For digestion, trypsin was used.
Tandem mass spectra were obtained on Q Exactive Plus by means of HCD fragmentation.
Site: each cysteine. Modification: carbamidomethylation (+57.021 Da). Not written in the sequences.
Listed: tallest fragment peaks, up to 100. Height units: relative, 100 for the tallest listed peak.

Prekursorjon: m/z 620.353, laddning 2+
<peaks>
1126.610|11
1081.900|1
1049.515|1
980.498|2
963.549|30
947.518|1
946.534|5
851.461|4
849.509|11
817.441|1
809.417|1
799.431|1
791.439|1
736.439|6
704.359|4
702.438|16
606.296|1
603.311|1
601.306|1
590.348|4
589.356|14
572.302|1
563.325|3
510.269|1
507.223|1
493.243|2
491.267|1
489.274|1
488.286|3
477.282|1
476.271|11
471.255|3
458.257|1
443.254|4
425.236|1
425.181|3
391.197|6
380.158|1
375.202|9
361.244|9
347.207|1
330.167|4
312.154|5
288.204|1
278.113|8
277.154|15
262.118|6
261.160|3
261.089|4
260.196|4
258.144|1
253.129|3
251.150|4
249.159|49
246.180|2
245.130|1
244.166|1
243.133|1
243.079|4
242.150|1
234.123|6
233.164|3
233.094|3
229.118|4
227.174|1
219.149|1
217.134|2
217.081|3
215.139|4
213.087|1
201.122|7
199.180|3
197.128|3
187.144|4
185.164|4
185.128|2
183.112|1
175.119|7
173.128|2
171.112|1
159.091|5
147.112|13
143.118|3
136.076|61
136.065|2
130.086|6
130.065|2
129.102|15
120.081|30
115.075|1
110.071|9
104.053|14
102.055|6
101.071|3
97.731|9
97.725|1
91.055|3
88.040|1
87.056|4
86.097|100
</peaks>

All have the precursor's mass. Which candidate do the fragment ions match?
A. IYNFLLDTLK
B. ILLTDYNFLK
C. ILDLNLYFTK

A (IYNFLLDTLK).

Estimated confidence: 99%
Marked peaks:
m/z 147.112: y1
m/z 260.196: y2
m/z 361.244: y3
m/z 476.271: y4
m/z 589.356: y5
m/z 702.438: y6
m/z 849.509: y7
m/z 963.549: y8
m/z 1126.610: y9
m/z 277.154: b2
m/z 391.197: b3
m/z 980.498: b8
m/z 129.102: y1-H2O
m/z 130.086: y1-NH3
m/z 458.257: y4-H2O
m/z 249.159: a2
m/z 187.144: int TL-CO
m/z 197.128: int TL-H2O
m/z 199.180: int LL-CO
m/z 201.122: int LD-CO
m/z 215.139: int TL
m/z 217.081: int DT
m/z 227.174: int LL
m/z 229.118: int LD
m/z 233.164: int FL-CO
m/z 234.123: int NF-CO
m/z 261.160: int FL
m/z 262.118: int NF
m/z 278.113: int YN
m/z 312.154: int LDT-H2O
m/z 330.167: int LDT
m/z 375.202: int NFL
m/z 425.181: int YNF
m/z 488.286: int NFLL
m/z 489.274: int FLLD
m/z 86.097: imm. L/I
m/z 87.056: imm. N
m/z 88.040: imm. D
m/z 120.081: imm. F
m/z 136.076: imm. Y